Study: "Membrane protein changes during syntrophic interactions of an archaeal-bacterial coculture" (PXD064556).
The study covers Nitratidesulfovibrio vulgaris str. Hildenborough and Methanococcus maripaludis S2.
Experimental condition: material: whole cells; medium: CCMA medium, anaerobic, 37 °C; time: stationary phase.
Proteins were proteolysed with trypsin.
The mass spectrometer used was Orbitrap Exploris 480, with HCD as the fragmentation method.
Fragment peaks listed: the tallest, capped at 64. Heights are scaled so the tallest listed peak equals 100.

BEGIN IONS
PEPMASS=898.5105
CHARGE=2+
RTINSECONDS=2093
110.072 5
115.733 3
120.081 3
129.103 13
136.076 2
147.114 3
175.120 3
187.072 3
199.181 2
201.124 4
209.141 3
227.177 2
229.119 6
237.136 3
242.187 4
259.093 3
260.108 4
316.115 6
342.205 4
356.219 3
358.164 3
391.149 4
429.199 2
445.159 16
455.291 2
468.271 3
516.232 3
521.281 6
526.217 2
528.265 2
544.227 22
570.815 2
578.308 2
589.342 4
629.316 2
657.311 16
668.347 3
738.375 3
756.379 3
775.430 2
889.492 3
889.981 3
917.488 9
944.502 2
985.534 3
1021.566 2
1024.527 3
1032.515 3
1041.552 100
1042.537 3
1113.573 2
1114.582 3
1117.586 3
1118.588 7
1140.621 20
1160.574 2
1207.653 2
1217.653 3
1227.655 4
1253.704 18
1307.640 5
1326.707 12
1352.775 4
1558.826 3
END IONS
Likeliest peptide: DILKPHAVFWPTMLK
How sure: highly likely
Formula: C87H134N20O19S | Calculated mass: 1794.9855 Da | Explained intensity: 17% | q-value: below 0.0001 | From protein: Methionine--tRNA ligase (metG, Q72AE2) | Taxon: Nitratidesulfovibrio vulgaris | Neutral mass: 1795.006 Da | Stretches of unproven order: D1-I2, P5-F9, P11-L14
Assigned peaks:
mz,ion
110.072,imm. H
120.081,imm. F
129.103,y1-H2O
147.114,y1
201.124,a2
229.119,b2
242.187,y2-H2O
342.205,b3
589.342,y5
775.430,y6
889.492,parent-H2O++
889.981,parent-NH3++
1207.653,b10
1326.707,y11
Another precursor seems to contribute: DAEEVLVPYLAEHGVR, 2+, precursor 898.96. Ions: y1 175.120, b2 187.072, b3 316.115, b4 445.159, y4 468.271, b5 544.227, b6 657.311, y6 668.347, b7 756.379, y8 944.502, y9 1041.552, y10 1140.621, y11 1253.704, y12 1352.775